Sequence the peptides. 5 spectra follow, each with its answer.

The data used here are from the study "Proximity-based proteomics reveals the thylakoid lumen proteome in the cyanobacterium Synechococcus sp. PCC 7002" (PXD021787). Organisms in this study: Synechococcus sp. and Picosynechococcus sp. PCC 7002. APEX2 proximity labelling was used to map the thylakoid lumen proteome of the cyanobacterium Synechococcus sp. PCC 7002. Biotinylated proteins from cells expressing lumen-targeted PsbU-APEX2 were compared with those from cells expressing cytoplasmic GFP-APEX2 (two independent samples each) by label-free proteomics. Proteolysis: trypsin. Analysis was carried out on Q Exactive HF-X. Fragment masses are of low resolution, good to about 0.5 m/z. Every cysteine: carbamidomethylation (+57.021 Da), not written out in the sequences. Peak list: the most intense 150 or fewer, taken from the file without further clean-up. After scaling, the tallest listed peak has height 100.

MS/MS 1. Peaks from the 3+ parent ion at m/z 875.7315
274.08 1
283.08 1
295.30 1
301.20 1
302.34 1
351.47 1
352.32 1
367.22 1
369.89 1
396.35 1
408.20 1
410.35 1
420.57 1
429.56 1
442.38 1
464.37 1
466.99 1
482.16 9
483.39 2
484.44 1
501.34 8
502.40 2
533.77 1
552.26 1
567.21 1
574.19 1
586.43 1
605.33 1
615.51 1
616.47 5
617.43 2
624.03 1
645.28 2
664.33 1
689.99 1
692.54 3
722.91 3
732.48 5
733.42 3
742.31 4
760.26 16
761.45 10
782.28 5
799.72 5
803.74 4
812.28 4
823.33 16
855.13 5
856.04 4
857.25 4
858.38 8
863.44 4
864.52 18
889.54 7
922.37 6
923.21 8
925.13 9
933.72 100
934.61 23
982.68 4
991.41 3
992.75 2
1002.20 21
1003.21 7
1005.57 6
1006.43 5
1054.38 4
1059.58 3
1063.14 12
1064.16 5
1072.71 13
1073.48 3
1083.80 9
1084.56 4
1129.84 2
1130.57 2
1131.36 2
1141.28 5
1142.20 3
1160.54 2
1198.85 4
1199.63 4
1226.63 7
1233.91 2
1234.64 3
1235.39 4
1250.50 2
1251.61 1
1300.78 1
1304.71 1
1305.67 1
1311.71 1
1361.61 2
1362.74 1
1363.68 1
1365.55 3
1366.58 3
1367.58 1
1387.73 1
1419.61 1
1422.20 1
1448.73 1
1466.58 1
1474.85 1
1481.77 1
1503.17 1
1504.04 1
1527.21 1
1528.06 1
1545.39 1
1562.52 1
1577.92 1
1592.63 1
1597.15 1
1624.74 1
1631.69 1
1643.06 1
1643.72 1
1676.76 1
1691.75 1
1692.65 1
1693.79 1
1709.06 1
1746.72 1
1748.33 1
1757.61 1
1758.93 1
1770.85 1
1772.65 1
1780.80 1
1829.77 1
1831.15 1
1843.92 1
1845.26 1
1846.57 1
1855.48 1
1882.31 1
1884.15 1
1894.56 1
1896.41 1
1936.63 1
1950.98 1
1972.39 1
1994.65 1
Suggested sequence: SAADDYHPGQSLGGSTGLSADDQVVR, carrying a sodium ion in place of a proton (+21.982 Da) at an undetermined site
Assignment confidence: 0.90
Protein: Phycobilisome 32.3 kDa linker polypeptide, phycocyanin-associated, rod (cpcC, Q05237) | Position in protein: 215-240
Explained peaks: b5 = 482.16; y4 = 501.34; y4 iso1 = 502.40; y5 = 616.47; y5 iso1 = 617.43; b6 = 645.28; b7 = 782.28; b17^2 = 812.28; y24^3 = 823.33; y8 = 889.54; y19^2 = 922.37; y9 = 1002.20; y9 iso1 = 1003.21; b21^2 = 1005.57; y10 = 1059.58; b22^2 = 1063.14; y21^2 = 1072.71; y23^2 = 1198.85

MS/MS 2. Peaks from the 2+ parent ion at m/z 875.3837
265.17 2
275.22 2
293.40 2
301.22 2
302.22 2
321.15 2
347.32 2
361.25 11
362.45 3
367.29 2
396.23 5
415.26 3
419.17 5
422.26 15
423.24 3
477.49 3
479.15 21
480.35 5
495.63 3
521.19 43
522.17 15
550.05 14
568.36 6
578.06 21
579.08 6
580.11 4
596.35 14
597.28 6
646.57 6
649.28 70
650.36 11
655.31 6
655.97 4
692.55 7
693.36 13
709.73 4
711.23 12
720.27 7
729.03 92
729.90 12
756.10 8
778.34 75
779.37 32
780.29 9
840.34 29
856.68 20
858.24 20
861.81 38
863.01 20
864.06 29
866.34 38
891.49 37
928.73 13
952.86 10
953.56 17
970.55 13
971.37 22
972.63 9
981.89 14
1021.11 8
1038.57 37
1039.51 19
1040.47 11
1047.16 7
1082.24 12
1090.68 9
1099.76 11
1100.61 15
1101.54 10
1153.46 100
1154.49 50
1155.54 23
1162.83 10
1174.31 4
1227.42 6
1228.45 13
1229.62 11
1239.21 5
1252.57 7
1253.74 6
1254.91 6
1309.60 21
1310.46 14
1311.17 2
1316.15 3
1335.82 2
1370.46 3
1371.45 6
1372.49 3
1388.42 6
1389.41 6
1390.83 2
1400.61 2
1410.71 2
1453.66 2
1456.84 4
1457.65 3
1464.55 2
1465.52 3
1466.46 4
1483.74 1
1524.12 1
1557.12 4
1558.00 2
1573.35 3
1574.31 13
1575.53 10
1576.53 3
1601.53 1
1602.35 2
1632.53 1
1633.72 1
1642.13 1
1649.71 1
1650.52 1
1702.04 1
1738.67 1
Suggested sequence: EYFGVDFLEQCWR isolated at M+1
Assignment confidence: 0.90
Modified residues: only the fixed ones | Theoretical neutral mass: 1747.7664 Da | Protein: Anhydro-N-acetylmuramic acid kinase (anmK, B1XMP0) | Position in protein: 250-262 | Stretches of unproven order: E1-Y2, W12-R13
Explained peaks: a2 = 265.17; b2-H2O = 275.22; y2 = 361.25; y2 iso1 = 362.45; b3-H2O = 422.26; b3-H2O iso1 = 423.24; b4-H2O = 479.15; y3 = 521.19; y3 iso1 = 522.17; b5-H2O = 578.06; b5-H2O iso1 = 579.08; b5 = 596.35; b5 iso1 = 597.28; y4 = 649.28; y4 iso1 = 650.36; y10^2 = 655.31; b6-H2O = 693.36; b6 = 711.23; y11^2 = 729.03; y5 = 778.34; y5 iso1 = 779.37; b7-H2O = 840.34; b7 = 858.24; p-H2O^2 = 866.34; y6 = 891.49; b8-H2O = 953.56; b8 = 971.37; y7 = 1038.57; y7 iso1 = 1039.51; b9 = 1100.61; b9 iso1 = 1101.54; y8 = 1153.46; y8 iso1 = 1154.49; b10 = 1228.45; b10 iso1 = 1229.62; y9 = 1252.57; y9 iso1 = 1253.74; y10 = 1309.60; y10 iso1 = 1310.46; b11-H2O = 1370.46; b11-NH3 = 1371.45; b11-NH3 iso1 = 1372.49; b11 = 1388.42; b11 iso1 = 1389.41; y11 = 1456.84; y11 iso1 = 1457.65

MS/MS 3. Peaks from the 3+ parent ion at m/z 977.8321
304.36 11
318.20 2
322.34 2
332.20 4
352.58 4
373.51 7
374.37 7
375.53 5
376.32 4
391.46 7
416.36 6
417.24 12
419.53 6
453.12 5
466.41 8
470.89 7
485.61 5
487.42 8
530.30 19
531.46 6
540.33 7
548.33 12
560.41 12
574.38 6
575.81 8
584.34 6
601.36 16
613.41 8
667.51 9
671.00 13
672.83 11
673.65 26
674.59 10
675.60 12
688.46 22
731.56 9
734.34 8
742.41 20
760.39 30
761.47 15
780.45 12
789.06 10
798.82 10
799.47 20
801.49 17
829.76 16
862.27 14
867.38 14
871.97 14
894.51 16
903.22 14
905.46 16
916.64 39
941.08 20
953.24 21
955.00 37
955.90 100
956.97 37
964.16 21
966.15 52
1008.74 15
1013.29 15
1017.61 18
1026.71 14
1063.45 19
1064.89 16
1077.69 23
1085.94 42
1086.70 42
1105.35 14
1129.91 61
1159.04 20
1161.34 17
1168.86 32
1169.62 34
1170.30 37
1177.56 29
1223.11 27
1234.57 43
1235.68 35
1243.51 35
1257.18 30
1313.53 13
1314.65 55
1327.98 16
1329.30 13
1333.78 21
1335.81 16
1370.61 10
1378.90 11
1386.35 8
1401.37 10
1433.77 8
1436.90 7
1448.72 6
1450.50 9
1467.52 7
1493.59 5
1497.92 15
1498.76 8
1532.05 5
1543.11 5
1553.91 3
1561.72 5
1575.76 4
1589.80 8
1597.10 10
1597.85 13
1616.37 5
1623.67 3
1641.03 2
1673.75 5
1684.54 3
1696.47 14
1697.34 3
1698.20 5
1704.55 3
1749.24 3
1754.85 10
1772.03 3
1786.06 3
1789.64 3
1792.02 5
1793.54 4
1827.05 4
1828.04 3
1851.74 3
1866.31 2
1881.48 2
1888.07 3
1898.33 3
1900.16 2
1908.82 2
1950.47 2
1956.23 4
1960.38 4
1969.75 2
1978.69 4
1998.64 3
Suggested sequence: LFILDASPDPDGQEVVGNFDLSALIER isolated at M+1
Assignment confidence: 0.99
Modified residues: none | Theoretical neutral mass: 2929.4709 Da | Protein: Circadian clock oscillator protein KaiC (kaiC, Q6L8L5) | Position in protein: 100-126 | Stretches of unproven order: L1-F2, D5-A6, P8-Q13, E14-V15
Explained peaks: y2 = 304.36; b3 = 374.37; y3 = 417.24; b4 = 487.42; y4 = 530.30; y4 iso1 = 531.46; y5 = 601.36; y12^2 = 667.51; y6 = 688.46; b7-H2O = 742.41; b7 = 760.39; b7 iso1 = 761.47; b15^2 = 799.47; y7 = 801.49; y8 = 916.64; y9 = 1063.45; y20^2 = 1085.94; y21^2 = 1129.91; y10 = 1177.56; y11 = 1234.57; y11 iso1 = 1235.68; b25^2 = 1314.65; y12 = 1333.78; y25^2 = 1335.81; b26^2 = 1378.90; y14 = 1561.72; b15 = 1597.85

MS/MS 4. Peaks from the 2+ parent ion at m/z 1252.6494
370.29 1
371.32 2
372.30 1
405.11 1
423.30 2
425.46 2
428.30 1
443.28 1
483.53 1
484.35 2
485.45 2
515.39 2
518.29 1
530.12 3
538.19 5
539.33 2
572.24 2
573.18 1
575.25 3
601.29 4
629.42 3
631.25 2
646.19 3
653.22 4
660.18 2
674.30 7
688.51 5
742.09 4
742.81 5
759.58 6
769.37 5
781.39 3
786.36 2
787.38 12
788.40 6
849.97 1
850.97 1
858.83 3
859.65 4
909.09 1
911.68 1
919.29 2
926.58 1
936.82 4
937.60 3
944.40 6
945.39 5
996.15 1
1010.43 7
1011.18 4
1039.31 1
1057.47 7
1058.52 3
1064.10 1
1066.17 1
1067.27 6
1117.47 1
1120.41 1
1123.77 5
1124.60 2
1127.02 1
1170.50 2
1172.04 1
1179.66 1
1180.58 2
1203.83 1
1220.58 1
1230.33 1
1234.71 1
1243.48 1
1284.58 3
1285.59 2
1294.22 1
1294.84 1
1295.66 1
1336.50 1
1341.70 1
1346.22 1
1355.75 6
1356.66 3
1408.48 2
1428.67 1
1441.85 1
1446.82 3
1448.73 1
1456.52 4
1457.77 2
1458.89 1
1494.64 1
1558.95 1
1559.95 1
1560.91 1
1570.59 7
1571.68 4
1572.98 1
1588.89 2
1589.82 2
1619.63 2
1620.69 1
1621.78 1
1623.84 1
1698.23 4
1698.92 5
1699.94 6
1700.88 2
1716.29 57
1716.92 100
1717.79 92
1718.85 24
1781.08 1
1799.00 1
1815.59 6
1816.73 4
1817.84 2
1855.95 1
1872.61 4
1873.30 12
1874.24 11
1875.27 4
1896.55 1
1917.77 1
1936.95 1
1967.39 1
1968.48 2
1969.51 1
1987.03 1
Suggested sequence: AWLIFGVPYTANILYKDDFEK isolated at M+1
Assignment confidence: 0.99
Modified residues: none | Theoretical neutral mass: 2502.2835 Da | Protein: Ferredoxin--NADP reductase (petH, P31973) | Position in protein: 286-306 | Stretches of unproven order: A1-W2, Y9-T10, N12-I13, F19-K21
Explained peaks: y3 = 423.30; b4 = 484.35; y4 = 538.19; y4 iso1 = 539.33; b5 = 631.25; y5 = 653.22; b6 = 688.51; a7 = 759.58; b7-H2O = 769.37; y6 = 781.39; b7 = 787.38; b7 iso1 = 788.40; y14^2 = 858.83; y7 = 944.40; y17^2 = 1010.43; y8 = 1057.47; y8 iso1 = 1058.52; y18^2 = 1067.27; y19^2 = 1123.77; y10 = 1284.58; y10 iso1 = 1285.59; y11 = 1355.75; y11 iso1 = 1356.66; b13 = 1446.82; y13 = 1619.63; y13 iso1 = 1620.69; y14-H2O = 1698.92; y14 = 1716.92; y14 iso1 = 1717.79; y16 = 1873.30; y16 iso1 = 1874.24

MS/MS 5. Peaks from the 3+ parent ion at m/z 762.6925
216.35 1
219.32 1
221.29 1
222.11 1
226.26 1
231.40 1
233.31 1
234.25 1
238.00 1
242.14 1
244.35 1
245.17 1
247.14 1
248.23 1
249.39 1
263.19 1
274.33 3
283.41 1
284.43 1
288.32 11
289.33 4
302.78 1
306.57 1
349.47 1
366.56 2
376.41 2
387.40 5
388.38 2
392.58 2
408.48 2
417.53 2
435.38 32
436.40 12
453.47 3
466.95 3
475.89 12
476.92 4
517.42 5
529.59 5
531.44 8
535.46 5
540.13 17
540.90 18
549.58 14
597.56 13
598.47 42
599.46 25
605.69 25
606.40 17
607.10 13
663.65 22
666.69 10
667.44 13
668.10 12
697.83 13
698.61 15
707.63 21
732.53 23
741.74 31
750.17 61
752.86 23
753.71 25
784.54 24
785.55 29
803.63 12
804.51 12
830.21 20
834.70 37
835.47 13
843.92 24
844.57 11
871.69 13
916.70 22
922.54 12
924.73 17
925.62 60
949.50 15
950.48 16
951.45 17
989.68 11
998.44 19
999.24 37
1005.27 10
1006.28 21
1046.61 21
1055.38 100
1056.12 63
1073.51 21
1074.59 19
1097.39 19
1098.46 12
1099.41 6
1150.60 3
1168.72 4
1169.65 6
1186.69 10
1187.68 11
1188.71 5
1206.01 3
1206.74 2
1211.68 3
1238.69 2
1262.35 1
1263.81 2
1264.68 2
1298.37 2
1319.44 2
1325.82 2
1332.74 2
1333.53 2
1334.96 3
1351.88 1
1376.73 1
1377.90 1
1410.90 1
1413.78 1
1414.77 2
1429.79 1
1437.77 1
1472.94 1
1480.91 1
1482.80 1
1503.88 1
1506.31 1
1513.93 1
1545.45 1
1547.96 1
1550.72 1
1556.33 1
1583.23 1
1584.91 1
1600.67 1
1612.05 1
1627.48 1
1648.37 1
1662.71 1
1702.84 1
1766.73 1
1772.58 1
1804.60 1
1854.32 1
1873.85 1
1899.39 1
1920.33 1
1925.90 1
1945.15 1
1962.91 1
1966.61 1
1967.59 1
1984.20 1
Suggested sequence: RETDTMDTFIDSSWYFLR isolated at M+3
Assignment confidence: 0.90
Modified residues: none | Theoretical neutral mass: 2282.0314 Da | Protein: Leucine--tRNA ligase (leuS, B1XP90) | Position in protein: 491-508 | Stretches of unproven order: R1-T3, D4-T8
Explained peaks: y2 = 288.32; b3 = 387.40; y3-H2O = 417.53; y3 = 435.38; y3 iso1 = 436.40; b8^2 = 475.89; b9^2 = 549.58; y4 = 598.47; b10^2 = 605.69; b11^2 = 663.65; y10^2 = 667.44; b12-H2O^2 = 697.83; b13-H2O^2 = 741.74; b13^2 = 750.17; y5 = 784.54; b14-H2O^2 = 834.70; y6 = 871.69; a8 = 922.54; b8 = 950.48; b16-H2O^2 = 989.68; b16^2 = 998.44; b17^2 = 1055.38; y8 = 1073.51; b9 = 1097.39; b9 iso1 = 1098.46; y9-H2O = 1168.72; y9-NH3 = 1169.65; y9 = 1186.69; y10 = 1333.53